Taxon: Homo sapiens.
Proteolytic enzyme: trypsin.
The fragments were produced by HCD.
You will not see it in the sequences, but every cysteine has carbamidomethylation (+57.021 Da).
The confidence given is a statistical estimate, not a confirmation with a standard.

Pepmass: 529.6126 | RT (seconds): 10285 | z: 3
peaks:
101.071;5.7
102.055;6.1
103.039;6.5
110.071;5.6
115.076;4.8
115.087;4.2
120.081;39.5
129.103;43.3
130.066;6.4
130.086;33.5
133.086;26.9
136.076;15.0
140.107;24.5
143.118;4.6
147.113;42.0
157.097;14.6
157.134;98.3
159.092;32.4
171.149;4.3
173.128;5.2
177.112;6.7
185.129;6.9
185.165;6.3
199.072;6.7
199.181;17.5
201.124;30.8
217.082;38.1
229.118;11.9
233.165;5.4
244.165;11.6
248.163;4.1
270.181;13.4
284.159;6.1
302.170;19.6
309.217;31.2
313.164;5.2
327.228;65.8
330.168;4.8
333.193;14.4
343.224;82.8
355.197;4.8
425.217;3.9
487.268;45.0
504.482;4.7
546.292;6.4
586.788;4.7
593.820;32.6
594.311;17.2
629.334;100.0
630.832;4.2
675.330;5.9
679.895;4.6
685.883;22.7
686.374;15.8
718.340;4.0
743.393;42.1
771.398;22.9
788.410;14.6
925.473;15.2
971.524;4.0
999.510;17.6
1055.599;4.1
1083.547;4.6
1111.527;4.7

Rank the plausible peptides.
TN[Deamidated]LAMMRPALPGWK (secure)

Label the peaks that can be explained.
129.10 (y(1)-H2O+), 130.09 (y(1)-NH3+), 147.11 (y(1)+), 159.09 (immonium W), 199.07 (b(2)-H2O+), 217.08 (b(2)+), 302.17 (a(3)+), 330.17 (b(3)+), 333.19 (y(2)+), 487.27 (y(4)+), 593.82 (y(10)++), 629.33 (y(11)++), 685.88 (y(12)++), 743.39 (y(13)++), 1055.60 (y(9)+), 1083.55 (b(10)-NH3+)